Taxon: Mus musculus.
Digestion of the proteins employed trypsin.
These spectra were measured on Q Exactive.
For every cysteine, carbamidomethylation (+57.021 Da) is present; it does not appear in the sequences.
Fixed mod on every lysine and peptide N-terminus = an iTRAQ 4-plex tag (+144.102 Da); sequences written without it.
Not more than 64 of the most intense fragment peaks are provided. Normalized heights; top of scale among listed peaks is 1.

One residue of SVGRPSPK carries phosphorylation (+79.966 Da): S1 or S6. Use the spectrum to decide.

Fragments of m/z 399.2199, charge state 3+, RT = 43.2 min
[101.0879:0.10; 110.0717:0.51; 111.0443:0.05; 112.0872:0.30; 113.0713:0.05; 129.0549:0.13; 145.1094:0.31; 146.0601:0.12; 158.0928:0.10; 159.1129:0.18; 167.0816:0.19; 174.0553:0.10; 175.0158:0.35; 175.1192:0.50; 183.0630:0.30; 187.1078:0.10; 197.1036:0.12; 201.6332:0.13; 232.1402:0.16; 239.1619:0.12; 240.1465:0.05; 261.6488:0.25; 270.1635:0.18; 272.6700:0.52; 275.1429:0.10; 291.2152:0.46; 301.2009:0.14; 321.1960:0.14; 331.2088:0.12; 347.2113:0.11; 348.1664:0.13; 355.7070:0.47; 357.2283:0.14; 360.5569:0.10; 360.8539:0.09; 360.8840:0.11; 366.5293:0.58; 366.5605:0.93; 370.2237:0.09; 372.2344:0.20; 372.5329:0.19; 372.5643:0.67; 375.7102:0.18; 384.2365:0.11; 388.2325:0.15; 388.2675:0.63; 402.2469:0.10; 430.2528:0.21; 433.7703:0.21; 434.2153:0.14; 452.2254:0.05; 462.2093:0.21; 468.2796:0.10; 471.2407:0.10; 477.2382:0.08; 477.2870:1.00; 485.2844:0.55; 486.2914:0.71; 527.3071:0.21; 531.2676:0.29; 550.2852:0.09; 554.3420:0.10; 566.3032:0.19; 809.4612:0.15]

A fit to b1 at 232.1402, b4++ at 272.6700 and b3 at 388.2325 is obtained with S6 and not with S1. The site is S6, and the peptide is written SVGRPS[Phospho]PK.

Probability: 99%
What each peak is:
112.0872,imm(R-NH3)
145.1094,intact tag
232.1402,b1
272.6700,b4++
291.2152,y1
321.1960,b5++
331.2088,b2
355.7070,b6-H3PO4++
366.5605,p-H3PO4+++
370.2237,b3-H2O
384.2365,y6-H3PO4++
388.2325,b3
388.2675,y2
433.7703,y7-H3PO4++
527.3071,b4-NH3
554.3420,y4-H3PO4